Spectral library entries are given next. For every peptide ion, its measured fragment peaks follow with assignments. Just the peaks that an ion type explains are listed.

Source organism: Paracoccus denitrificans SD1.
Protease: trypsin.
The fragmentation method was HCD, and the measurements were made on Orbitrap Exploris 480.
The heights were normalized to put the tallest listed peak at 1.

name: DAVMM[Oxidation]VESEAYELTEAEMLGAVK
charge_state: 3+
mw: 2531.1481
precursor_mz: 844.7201
mz: [187.0715,187.1441,197.1281,201.0865,203.1024,213.0870,215.1385,217.1358,231.0965,242.1485,245.1296,246.1813,279.0840,286.1391,293.1127,317.2186,364.1483,374.2397,378.1520,417.1785,487.3242,507.1977,564.2132,618.3620,663.2818,729.3934,747.4073,792.3232,818.4446,879.3560,929.4788,947.4882,990.4016,1008.3909,1030.5348,1048.5361,1061.4368,1079.4387,1143.6017,1161.6135,1224.5056,1242.5144,1290.6686,1291.6682,1371.5427,1453.7196]
intensity: [0.32,0.04,0.12,0.09,0.08,0.09,0.11,0.10,0.14,0.08,0.09,0.16,0.18,0.50,0.25,0.18,0.04,0.54,0.14,0.13,0.26,0.10,0.21,0.28,0.27,0.04,0.45,0.26,0.88,0.07,0.10,0.68,0.12,0.15,0.28,1.00,0.10,0.44,0.13,0.35,0.04,0.11,0.11,0.16,0.15,0.11]
ann: ["b(2)","int LT-CO","int LT-H2O","int EA","int TE-CO","int TE-H2O","int LT","int ML-CO","int TE","int LGA","int ML","y(2)","int MM[Oxidation]","b(3)","int YE","y(3)","int EAY","y(4)","int VMM[Oxidation]","b(4)","y(5)","int MM[Oxidation]VE","b(5)","y(6)","b(6)","y(7)-H2O","y(7)","b(7)","y(8)","b(8)","y(9)-H2O","y(9)","b(9)-H2O","b(9)","y(10)-H2O","y(10)","b(10)-H2O","b(10)","y(11)-H2O","y(11)","b(11)-H2O","b(11)","y(12)","y(12) 13C","b(12)","y(13)"]
Estimated probability: 0.95

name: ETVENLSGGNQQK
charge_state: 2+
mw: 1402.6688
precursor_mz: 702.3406
mz: [102.0551,129.1025,130.0865,147.1125,173.1286,200.1390,201.1240,203.1028,213.0869,226.0826,228.1346,229.1182,231.0977,244.0933,258.1450,275.1709,312.1549,330.1656,343.1609,357.1791,385.2195,386.2029,403.2319,441.1984,459.2092,517.2717,555.2399,556.2254,557.2649,573.2537,574.2990,614.2897,631.3146,668.3239,686.3279,718.3472,831.4335,945.4755,1056.4994,1057.4946,1074.5156,1156.5569,1173.5852]
intensity: [0.09,0.04,0.01,0.09,0.03,0.03,0.09,0.10,0.36,0.05,0.03,0.13,0.18,0.07,0.08,0.08,0.31,0.08,0.11,0.02,0.05,0.05,0.02,0.08,0.06,0.06,0.06,0.09,0.02,0.05,0.09,0.05,0.47,0.13,0.03,1.00,0.29,0.42,0.07,0.09,0.36,0.02,0.09]
ann: ["a(1)","y(1)-H2O","y(1)-NH3","y(1)","int TV-CO","int NL-CO","int TV","a(2)","b(2)-H2O","int EN-H2O","int NL","int VE","b(2)","int EN","y(2)-NH3","y(2)","b(3)-H2O","b(3)","int VEN","int ENL","y(3)-H2O","y(3)-NH3","y(3)","b(4)-H2O","b(4)","y(4)","b(5)-H2O","b(5)-NH3","y(5)-NH3","b(5)","y(5)","y(6)-NH3","y(6)","b(6)-H2O","b(6)","y(7)","y(8)","y(9)","y(10)-H2O","y(10)-NH3","y(10)","y(11)-NH3","y(11)"]
Estimated probability: 0.99

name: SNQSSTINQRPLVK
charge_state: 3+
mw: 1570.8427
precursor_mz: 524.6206
mz: [129.1021,130.0863,147.1127,171.0765,174.0873,184.0716,185.0558,189.0870,202.0822,211.1440,216.0977,243.1082,246.1804,313.1134,330.1410,400.1512,427.7640,456.3186,484.3061,534.8302,569.3362,578.3458,612.4207,612.8514,613.3469,621.8610,676.8861,677.3793,685.8931,740.4808,837.4930,854.5190,967.6003,1068.6458,1155.6785,1156.6829]
intensity: [0.20,0.21,0.39,0.08,0.13,0.08,0.38,0.04,0.59,0.03,0.04,0.04,0.16,0.19,0.14,0.04,0.23,0.16,0.21,0.34,0.04,0.76,0.08,0.04,0.11,1.00,0.25,0.62,0.35,0.14,0.10,0.53,0.10,0.09,0.03,0.03]
ann: ["y(1)-H2O","y(1)-NH3","y(1)","int ST-H2O","a(2)","b(2)-H2O","b(2)-NH3","int ST","b(2)","int PL","int QS","int NQ","y(2)","b(3)-NH3","b(3)","b(4)-NH3","y(7)++","y(4)","y(8)++","y(9)++","y(10)-H2O++","y(10)++","y(5)","y(11)-H2O++","y(11)-NH3++","y(11)++","y(12)-H2O++","y(12)-NH3++","y(12)++","y(6)","y(7)-NH3","y(7)","y(8)","y(9)","y(10)","y(10) 13C"]
Estimated probability: 0.99

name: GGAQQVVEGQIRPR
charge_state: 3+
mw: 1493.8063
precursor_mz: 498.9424
mz: [115.0503,129.0660,158.0924,168.0764,171.1487,175.1190,186.0875,199.1437,200.1028,200.1395,201.1231,228.1338,229.1172,257.1242,272.1720,297.1178,299.1711,314.1440,363.7223,428.2432,477.7773,527.3120,582.3362,582.8295,591.3408,646.3657,646.8566,655.3704,690.8846,709.4079,726.4385,838.4514]
intensity: [0.10,0.09,0.05,0.05,0.14,0.20,0.26,0.10,0.25,0.07,0.03,0.08,0.05,0.06,0.11,0.05,0.12,0.10,0.28,0.27,0.94,1.00,0.14,0.26,0.84,0.03,0.38,0.27,0.05,0.06,0.05,0.06]
ann: ["b(2)","int GA","a(3)","b(3)-H2O","int VV-CO","y(1)","b(3)","int VV","int AQ","int QV-CO","int VE-CO","int QV","int VE","int QQ","y(2)","b(4)-NH3","int GQI","b(4)","y(6)++","y(7)++","y(8)++","y(9)++","y(10)-H2O++","y(10)-NH3++","y(10)++","y(11)-H2O++","y(11)-NH3++","y(11)++","y(12)++","y(6)-NH3","y(6)","y(7)-NH3"]
Estimated probability: 0.99

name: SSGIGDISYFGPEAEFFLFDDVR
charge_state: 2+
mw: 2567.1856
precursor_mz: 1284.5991
mz: [214.0820,232.0923,258.1435,274.1870,286.1396,317.1817,327.1663,343.1614,345.1768,355.1608,373.1711,384.1877,389.2138,402.1977,489.2307,499.2146,504.2413,517.2252,602.3148,612.2988,630.3093,651.3095,699.3300,717.3403,764.3925,771.3613,852.4080,862.3892,880.4067,911.4606,1009.4590,1027.4746,1058.5300,1066.4805,1084.4957,1187.5734,1258.6085,1369.6501,1387.6473,1484.7048,1523.7042,1524.7198,1541.7269,1688.7966,1851.8599,1921.8702,1938.9017,2051.9875,2166.9983,2224.0112]
intensity: [0.05,0.06,0.02,0.45,0.05,0.11,0.02,0.09,0.07,0.04,0.04,0.03,0.14,0.02,0.03,0.17,0.09,0.19,0.10,0.10,0.10,0.20,0.06,0.05,0.13,0.02,0.02,0.06,0.04,0.14,0.05,0.04,0.17,0.03,0.02,0.11,0.12,0.02,0.02,0.45,0.02,0.03,1.00,0.61,0.26,0.03,0.47,0.08,0.02,0.08]
ann: ["b(3)-H2O","b(3)","int SGI","y(2)","int IGD","a(4)","b(4)-H2O","int GIGD","b(4)","int GPEA","int GDIS","b(5)-H2O","y(3)","b(5)","a(6)","b(6)-H2O","y(4)","b(6)","a(7)","b(7)-H2O","b(7)","y(5)","b(8)-H2O","b(8)","y(6)","y(13)++","a(9)","b(9)-H2O","b(9)","y(7)","b(10)-H2O","b(10)","y(8)","b(11)-H2O","b(11)","y(9)","y(10)","y(11)-H2O","y(11)","y(12)","y(13)-H2O","y(13)-H2O 13C","y(13)","y(14)","y(15)","y(16)-NH3","y(16)","y(17)","y(18)","y(19)"]
Estimated probability: 0.99

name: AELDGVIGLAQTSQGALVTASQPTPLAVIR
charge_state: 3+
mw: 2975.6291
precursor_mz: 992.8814
mz: [216.0975,242.1490,272.1236,288.2025,314.1712,334.7261,385.2071,387.2710,388.1828,429.1971,433.7762,458.3081,486.2206,488.7990,557.2950,585.2879,668.4454,698.3716,737.3821,755.3926,769.4899,866.5452,868.4799,977.5747,994.6058,1067.5662,1081.6355,1135.6428,1152.6742,1168.6171,1235.7126,1253.7222,1352.7899,1383.7137,1465.8699,1493.7605,1511.7692,1593.9194,1624.8601]
intensity: [0.03,0.02,0.02,0.03,0.02,0.03,0.02,0.03,0.01,0.03,0.01,0.02,0.03,0.02,0.04,0.16,0.09,0.10,0.01,0.06,0.03,1.00,0.08,0.03,0.10,0.03,0.25,0.01,0.11,0.02,0.01,0.22,0.08,0.02,0.03,0.01,0.06,0.02,0.03]
ann: ["int SQ","int GLA","int DGV","y(2)","b(3)","y(6)++","int LDGV","y(3)","int AQTS","b(4)","y(8)++","y(4)","b(5)","y(9)-H2O++","a(6)","b(6)","y(6)","b(7)","b(8)-H2O","b(8)","y(7)","y(8)","b(9)","y(9)-NH3","y(9)","b(11)","y(10)","y(11)-NH3","y(11)","b(12)","y(12)-H2O","y(12)","y(13)","b(14)","y(14)","b(16)-H2O","b(16)","y(16)","b(17)"]
Estimated probability: 0.99